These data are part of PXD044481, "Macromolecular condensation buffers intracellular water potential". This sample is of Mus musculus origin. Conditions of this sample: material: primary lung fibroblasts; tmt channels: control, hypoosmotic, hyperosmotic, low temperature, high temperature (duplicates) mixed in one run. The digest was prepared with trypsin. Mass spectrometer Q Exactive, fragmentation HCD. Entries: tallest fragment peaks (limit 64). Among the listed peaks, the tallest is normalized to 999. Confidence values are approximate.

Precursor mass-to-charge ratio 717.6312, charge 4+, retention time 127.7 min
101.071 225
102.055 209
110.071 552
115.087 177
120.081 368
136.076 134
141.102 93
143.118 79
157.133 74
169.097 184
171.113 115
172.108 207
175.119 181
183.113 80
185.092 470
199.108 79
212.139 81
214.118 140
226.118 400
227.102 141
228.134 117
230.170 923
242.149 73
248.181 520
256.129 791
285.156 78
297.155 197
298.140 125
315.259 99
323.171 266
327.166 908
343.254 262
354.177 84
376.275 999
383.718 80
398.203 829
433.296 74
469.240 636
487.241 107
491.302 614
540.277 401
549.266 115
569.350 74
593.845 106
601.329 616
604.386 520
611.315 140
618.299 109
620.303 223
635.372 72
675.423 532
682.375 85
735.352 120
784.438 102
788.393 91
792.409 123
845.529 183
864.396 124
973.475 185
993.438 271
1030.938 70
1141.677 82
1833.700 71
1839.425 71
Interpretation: [Acetyl]-AAAAAAAAVGDPQPPQPEAPAQGLALDK[TMT6plex] (0.90)
Modified residues: acetylation on the N-terminus and a TMT 6/10/11-plex tag on K28
Molecular formula: C123[13C]4H204N33[15N]O41
Monoisotopic mass: 2866.5028 Da
Precursor mass error: -2.5 ppm
Backbone bonds with an ion: 13 of 27
Protein: E3 ubiquitin-protein ligase UBR3 (Ubr3, Q5U430)
Location: 2-29
Organism: Mus musculus
Labelled peaks:
101.071  Q immonium
102.055  E immonium
141.102  internal AP-CO
143.118  internal AV-CO
169.097  internal AP
171.113  internal AV
185.092  b(2)
199.108  internal PE-CO
214.118  internal AAA
226.118  internal PQ
227.102  internal PE
228.134  a(3)
230.170  cleaved tag
242.149  internal AAV
256.129  b(3)
285.156  internal AAAA
297.155  internal PAQ
298.140  internal PEA
323.171  internal PQP
327.166  b(4)
354.177  internal PAQG
376.275  y(1)
398.203  b(5)
469.240  b(6)
491.302  y(2)
540.277  b(7)
549.266  internal PPQPE
604.386  y(3)
611.315  b(8)
620.303  internal PPQPEA
675.423  y(4)
845.529  y(6)
1141.677  y(9)